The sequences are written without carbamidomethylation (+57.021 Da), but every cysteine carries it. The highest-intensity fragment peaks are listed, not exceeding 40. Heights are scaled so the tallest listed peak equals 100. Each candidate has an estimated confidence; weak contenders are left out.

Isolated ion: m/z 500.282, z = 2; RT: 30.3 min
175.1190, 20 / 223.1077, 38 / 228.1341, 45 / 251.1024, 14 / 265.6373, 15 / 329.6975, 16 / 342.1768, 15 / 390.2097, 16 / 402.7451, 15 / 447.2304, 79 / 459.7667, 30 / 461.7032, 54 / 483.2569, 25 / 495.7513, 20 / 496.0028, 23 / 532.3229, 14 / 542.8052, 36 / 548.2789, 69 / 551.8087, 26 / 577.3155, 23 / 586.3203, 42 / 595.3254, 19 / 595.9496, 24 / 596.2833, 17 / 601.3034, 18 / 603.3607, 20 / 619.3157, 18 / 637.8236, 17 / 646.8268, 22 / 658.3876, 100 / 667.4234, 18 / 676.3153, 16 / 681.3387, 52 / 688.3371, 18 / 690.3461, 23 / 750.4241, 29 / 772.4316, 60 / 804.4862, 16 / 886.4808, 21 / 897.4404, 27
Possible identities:
  INNPSVLSR (high, 99%)
PTMs: none | Chemical formula: C42H74N14O14 | Bond coverage: 4 of 8 | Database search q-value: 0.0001 | Source protein: Probable phosphoketolase (slr0453, P74690) | Residues: 225-233 | Neutral mass: 998.549 Da | Stretches of unproven order: P4-S8
Peak assignments: 175.12 y(1); 228.13 b(2); 329.70 y(6)(2+); 342.18 b(3); 658.39 y(6); 772.43 y(7); 886.48 y(8)

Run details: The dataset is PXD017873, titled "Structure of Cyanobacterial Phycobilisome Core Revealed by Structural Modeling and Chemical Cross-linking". This one is from Synechocystis sp. PCC 6803 substr. GT-S. The study aims to model the structure of the cyanobacterial phycobilisome core and its coupling to the photosystems. Isolated phycobilisome core preparations were cross-linked with an isotope-coded cross-linker, and the cross-links were identified by mass spectrometry. The cross-link restraints were combined with homology modeling. Experimental condition: treatment: BS3 chemical cross-linking. Digestion enzyme: trypsin. Spectrometer: Q Exactive HF.